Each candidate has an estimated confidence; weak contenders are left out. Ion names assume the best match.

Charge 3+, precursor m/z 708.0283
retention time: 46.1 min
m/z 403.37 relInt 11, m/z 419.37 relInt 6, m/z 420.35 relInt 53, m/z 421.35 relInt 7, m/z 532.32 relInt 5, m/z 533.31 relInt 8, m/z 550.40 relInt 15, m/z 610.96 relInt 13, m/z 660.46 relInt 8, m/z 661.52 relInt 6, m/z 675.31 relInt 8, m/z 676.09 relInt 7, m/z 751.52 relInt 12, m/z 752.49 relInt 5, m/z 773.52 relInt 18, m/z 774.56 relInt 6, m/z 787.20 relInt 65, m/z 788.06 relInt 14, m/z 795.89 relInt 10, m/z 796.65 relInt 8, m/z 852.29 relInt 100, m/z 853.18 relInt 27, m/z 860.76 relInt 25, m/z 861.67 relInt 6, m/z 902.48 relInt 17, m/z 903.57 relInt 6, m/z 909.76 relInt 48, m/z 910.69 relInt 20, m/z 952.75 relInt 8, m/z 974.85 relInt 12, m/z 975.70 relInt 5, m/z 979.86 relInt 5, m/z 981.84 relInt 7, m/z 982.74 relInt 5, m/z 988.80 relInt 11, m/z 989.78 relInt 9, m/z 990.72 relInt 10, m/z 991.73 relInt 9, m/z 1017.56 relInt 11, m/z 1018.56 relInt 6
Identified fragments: 403.37 (y3) | 420.35 (b1) | 421.35 (b1 isotope) | 532.32 (y4) | 533.31 (b2) | 610.96 (b7^2) | 660.46 (y5) | 751.52 (b3) | 752.49 (b3 isotope) | 773.52 (y6) | 774.56 (y6 isotope) | 787.20 (b10-H2O^2 or y12-NH3^2) | 852.29 (y13^2) | 860.76 (b11^2) | 902.48 (y7) | 903.57 (y7 isotope) | 909.76 (b12^2) | 974.85 (b13^2) | 1017.56 (y8) | 1018.56 (y8 isotope)
Match: [iTRAQ8plex]-DIW[Dioxidation]PTRDEIQEVER (90%)
Formula: C84[13C]7H144N25[15N]O32 | Theoretical neutral mass: 2121.0645 Da | Mass error: -0.7 ppm | Explained intensity: 69% | Bonds covered: 11 of 13 | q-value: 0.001 | Neutral mass: 2121.063 Da

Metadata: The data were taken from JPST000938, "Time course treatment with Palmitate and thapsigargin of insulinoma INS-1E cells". organism=Rattus rattus. Recorded for this sample: material: INS-1E insulinoma cells; strain: INS-1E. The proteins were cleaved with trypsin. Fragmentation: CID; instrument: LTQ Orbitrap Velos. Low-resolution MS/MS; allow 0.5 m/z on fragment masses.